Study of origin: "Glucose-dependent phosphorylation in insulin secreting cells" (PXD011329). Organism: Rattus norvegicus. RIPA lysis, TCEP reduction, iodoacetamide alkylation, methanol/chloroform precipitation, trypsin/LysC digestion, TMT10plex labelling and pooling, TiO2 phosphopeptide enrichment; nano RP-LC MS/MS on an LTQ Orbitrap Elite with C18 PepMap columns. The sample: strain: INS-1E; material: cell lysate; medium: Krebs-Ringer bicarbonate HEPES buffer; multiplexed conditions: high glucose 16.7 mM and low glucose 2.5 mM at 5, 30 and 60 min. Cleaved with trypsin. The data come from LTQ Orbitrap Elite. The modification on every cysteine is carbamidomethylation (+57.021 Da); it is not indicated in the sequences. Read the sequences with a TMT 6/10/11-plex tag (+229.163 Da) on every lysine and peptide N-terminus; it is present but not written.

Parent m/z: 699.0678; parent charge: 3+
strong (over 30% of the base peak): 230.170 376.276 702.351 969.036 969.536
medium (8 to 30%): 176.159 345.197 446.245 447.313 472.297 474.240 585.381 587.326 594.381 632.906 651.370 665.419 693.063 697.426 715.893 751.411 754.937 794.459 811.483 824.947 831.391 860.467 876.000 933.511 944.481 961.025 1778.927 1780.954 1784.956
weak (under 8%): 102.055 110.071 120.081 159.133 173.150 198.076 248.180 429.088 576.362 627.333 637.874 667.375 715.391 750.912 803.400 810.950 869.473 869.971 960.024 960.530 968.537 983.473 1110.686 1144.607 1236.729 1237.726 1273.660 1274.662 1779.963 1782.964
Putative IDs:
1) DELDELKEAFAK - 99%
Chemical formula: C86[13C]12H158N17[15N]3O29; Calculated mass: 2094.1817 Da; Mass error: -0.1 ppm; Share of listed intensity explained: 57%; Bonds covered: 11 of 11; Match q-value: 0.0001; Protein: Plastin-3 (Pls3, Q63598); Residues: 12-23; Taxon: Rattus norvegicus; Measured neutral mass: 2094.182 Da; Residues whose order the peaks leave open: none
Marked peaks: 230.170 [cleaved tag], 702.351 [b4], 376.276 [y1], 665.419 [y4], 697.426 [y8++], 345.197 [b1], 474.240 [b2], 447.313 [y2], 594.381 [y3], 794.459 [y5], 831.391 [b5], 751.411 [b9++], 651.370 [b7++], 632.906 [y7++], 715.893 [b8++], 824.947 [b10++], 876.000 [y11++], 446.245 [a2], 944.481 [b6], 811.483 [y10++], 693.063 [p-H2O+++], 587.326 [b3], 754.937 [y9++], 860.467 [b11++], 803.400 [a5], 576.362 [y6++], 102.055 [imm E], 120.081 [imm F]